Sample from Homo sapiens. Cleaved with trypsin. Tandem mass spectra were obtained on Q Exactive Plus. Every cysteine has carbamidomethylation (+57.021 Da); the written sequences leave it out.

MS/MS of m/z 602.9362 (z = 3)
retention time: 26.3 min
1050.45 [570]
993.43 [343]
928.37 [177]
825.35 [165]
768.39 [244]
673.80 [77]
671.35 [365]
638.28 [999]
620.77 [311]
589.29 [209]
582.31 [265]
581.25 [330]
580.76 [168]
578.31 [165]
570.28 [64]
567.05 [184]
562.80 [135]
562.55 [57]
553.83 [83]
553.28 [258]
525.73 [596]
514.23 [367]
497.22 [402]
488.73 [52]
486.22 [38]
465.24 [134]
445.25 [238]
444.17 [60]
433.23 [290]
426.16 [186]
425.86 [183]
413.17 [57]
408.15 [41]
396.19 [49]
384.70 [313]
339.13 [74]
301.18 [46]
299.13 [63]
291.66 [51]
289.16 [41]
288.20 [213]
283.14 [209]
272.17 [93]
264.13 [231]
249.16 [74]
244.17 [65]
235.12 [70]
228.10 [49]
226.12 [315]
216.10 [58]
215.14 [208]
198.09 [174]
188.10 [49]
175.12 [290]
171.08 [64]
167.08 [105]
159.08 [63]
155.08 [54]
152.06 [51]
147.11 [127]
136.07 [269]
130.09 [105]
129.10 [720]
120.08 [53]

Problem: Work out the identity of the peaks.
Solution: 175.12 y1 | 289.16 y2 | 445.25 y4 | 582.31 y5 | 291.66 y5^2 | 825.35 y6 | 413.17 y6^2 | 993.43 y8 | 497.22 y8^2 | 1050.45 y9 | 525.73 y9^2 | 638.28 y11^2 | 673.80 y12^2 | 216.10 b2 | 581.25 y10-17^2 | 198.09 b2-18 | 299.13 b3-18 | 444.17 b5-17 | 514.23 b6-18 | 188.10 a2 | 570.28 precursor-98^3 | 155.08 int(GP) | 159.08 int(TG) | 226.12 int(PQ) | 283.14 int(PQG)

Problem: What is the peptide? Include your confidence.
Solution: QSTGSAPQGPAY[Phospho]HGVNR (99%)

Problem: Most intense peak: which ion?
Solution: The peak at m/z 638.28 is y11^2: the last 11 residues (PQGPAYHGVNR), charge 2+.

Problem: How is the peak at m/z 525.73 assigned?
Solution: Ion y9^2 is the peak at m/z 525.73: the last 9 residues (GPAYHGVNR), charge 2+.

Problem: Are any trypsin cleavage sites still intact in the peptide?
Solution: None.

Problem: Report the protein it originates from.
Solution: AT-rich interactive domain-containing protein 1A (ARID1A, O14497), residues 1512 to 1528.